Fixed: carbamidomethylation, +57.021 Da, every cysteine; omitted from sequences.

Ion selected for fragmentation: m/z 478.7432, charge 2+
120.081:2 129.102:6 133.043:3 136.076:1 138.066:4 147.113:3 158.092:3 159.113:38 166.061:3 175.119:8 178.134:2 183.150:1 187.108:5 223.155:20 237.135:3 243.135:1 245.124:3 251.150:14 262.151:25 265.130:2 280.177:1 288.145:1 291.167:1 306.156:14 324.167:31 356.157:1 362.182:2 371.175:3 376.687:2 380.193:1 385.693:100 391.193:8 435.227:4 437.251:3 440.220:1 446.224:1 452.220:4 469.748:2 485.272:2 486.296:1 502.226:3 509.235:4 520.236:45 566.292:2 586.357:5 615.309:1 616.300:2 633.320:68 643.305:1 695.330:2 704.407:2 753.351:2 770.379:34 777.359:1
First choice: SVHIEESR, firm, 99%
Theoretical neutral mass: 955.4723 Da | Precursor error: -0.5 ppm | Matched intensity: 89% | Bonds covered: 7 of 7 | Protein match: B30.2/SPRY domain-containing protein (si:ch211-14a17.10, A0A8P4GA14) | Species: Dicentrarchus labrax | Neutral mass: 955.472 Da
Ions assigned: 385.693 = y6^2 | 633.320 = y5 | 520.236 = y4 | 159.113 = a2 | 770.379 = y6 | 324.167 = b3 | 262.151 = y2 | 223.155 = int HI-CO | 306.156 = b3-H2O | 251.150 = int HI | 391.193 = y3 | 175.119 = y1 | 187.108 = b2 | 435.227 = y7^2 | 509.235 = int HIEE | 237.135 = int VH | 437.251 = b4 | 158.092 = y1-NH3 | 502.226 = y4-H2O | 245.124 = y2-NH3 | 753.351 = y6-NH3 | 566.292 = b5 | 376.687 = y6-H2O^2 | 362.182 = int HIE-H2O | 695.330 = b6 | 243.135 = int IE | 380.193 = int HIE | 615.309 = y5-H2O

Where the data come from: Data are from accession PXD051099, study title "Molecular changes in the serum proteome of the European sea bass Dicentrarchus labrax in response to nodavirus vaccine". The sample under study is from Dicentrarchus labrax. Conditions of this sample: material: blood serum. Proteins were proteolysed with trypsin. The experiment used Orbitrap Exploris 480 as its mass spectrometer.